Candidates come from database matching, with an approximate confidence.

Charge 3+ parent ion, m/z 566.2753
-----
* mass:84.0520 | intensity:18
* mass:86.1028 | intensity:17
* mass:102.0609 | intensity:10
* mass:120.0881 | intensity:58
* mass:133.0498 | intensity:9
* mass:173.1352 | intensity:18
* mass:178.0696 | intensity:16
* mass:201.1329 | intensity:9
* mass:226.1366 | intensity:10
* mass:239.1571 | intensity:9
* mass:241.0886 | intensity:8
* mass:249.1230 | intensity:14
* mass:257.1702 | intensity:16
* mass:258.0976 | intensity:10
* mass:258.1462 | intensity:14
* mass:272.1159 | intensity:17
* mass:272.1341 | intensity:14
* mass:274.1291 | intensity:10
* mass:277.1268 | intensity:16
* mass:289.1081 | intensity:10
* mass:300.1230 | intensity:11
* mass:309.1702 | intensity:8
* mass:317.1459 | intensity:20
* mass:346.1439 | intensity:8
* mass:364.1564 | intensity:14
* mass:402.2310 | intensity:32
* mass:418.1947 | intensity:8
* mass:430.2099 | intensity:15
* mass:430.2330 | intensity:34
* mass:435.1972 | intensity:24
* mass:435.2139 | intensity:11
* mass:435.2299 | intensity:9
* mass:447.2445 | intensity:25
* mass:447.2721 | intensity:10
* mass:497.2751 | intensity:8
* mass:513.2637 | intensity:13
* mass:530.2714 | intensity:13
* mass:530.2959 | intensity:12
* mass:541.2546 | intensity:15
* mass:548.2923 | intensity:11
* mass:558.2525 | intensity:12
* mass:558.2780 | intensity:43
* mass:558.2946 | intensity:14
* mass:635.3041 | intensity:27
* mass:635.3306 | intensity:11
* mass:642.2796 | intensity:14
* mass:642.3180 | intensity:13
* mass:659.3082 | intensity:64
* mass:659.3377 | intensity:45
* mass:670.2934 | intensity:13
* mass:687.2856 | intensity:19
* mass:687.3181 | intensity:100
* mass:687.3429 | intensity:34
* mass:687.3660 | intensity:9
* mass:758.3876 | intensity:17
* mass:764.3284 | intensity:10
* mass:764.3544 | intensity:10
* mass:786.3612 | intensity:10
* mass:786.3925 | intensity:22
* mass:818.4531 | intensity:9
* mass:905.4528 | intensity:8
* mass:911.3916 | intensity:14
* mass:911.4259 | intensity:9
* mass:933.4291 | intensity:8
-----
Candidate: RC(+57.02)IQEVFESLC(+57.02)QK (prob. 0.99)
Calculated mass: 1695.8073 Da | Precursor error: -1.9 ppm | Share of listed intensity explained: 36% | Order not shown by the fragments: R1-C2, C11-K13
Peak labels:
-----
* mass:84.0520 | intensity:18 | id:?
* mass:86.1028 | intensity:17 | id:?
* mass:102.0609 | intensity:10 | id:?
* mass:120.0881 | intensity:58 | id:?
* mass:133.0498 | intensity:9 | id:?
* mass:173.1352 | intensity:18 | id:?
* mass:178.0696 | intensity:16 | id:?
* mass:201.1329 | intensity:9 | id:?
* mass:226.1366 | intensity:10 | id:?
* mass:239.1571 | intensity:9 | id:?
* mass:241.0886 | intensity:8 | id:?
* mass:249.1230 | intensity:14 | id:?
* mass:257.1702 | intensity:16 | id:?
* mass:258.0976 | intensity:10 | id:?
* mass:258.1462 | intensity:14 | id:y2-NH3
* mass:272.1159 | intensity:17 | id:?
* mass:272.1341 | intensity:14 | id:?
* mass:274.1291 | intensity:10 | id:?
* mass:277.1268 | intensity:16 | id:?
* mass:289.1081 | intensity:10 | id:?
* mass:300.1230 | intensity:11 | id:b2-NH3
* mass:309.1702 | intensity:8 | id:?
* mass:317.1459 | intensity:20 | id:b2
* mass:346.1439 | intensity:8 | id:?
* mass:364.1564 | intensity:14 | id:?
* mass:402.2310 | intensity:32 | id:a3
* mass:418.1947 | intensity:8 | id:?
* mass:430.2099 | intensity:15 | id:?
* mass:430.2330 | intensity:34 | id:b3
* mass:435.1972 | intensity:24 | id:y3
* mass:435.2139 | intensity:11 | id:?
* mass:435.2299 | intensity:9 | id:?
* mass:447.2445 | intensity:25 | id:?
* mass:447.2721 | intensity:10 | id:?
* mass:497.2751 | intensity:8 | id:?
* mass:513.2637 | intensity:13 | id:?
* mass:530.2714 | intensity:13 | id:y4-H2O
* mass:530.2959 | intensity:12 | id:?
* mass:541.2546 | intensity:15 | id:b4-NH3
* mass:548.2923 | intensity:11 | id:y4
* mass:558.2525 | intensity:12 | id:?
* mass:558.2780 | intensity:43 | id:b4
* mass:558.2946 | intensity:14 | id:?
* mass:635.3041 | intensity:27 | id:?
* mass:635.3306 | intensity:11 | id:y5
* mass:642.2796 | intensity:14 | id:?
* mass:642.3180 | intensity:13 | id:?
* mass:659.3082 | intensity:64 | id:?
* mass:659.3377 | intensity:45 | id:?
* mass:670.2934 | intensity:13 | id:b5-NH3
* mass:687.2856 | intensity:19 | id:?
* mass:687.3181 | intensity:100 | id:b5
* mass:687.3429 | intensity:34 | id:?
* mass:687.3660 | intensity:9 | id:?
* mass:758.3876 | intensity:17 | id:a6
* mass:764.3284 | intensity:10 | id:?
* mass:764.3544 | intensity:10 | id:y6
* mass:786.3612 | intensity:10 | id:?
* mass:786.3925 | intensity:22 | id:b6
* mass:818.4531 | intensity:9 | id:?
* mass:905.4528 | intensity:8 | id:a7
* mass:911.3916 | intensity:14 | id:?
* mass:911.4259 | intensity:9 | id:y7
* mass:933.4291 | intensity:8 | id:b7
-----

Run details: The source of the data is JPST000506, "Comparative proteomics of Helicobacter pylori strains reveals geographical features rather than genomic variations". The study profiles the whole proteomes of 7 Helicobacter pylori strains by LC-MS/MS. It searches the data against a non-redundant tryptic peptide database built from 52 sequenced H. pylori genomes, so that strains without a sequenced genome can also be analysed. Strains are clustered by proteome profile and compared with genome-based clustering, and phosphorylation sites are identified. Sample conditions: organism: Helicobacter pylori. Proteins were digested with trypsin.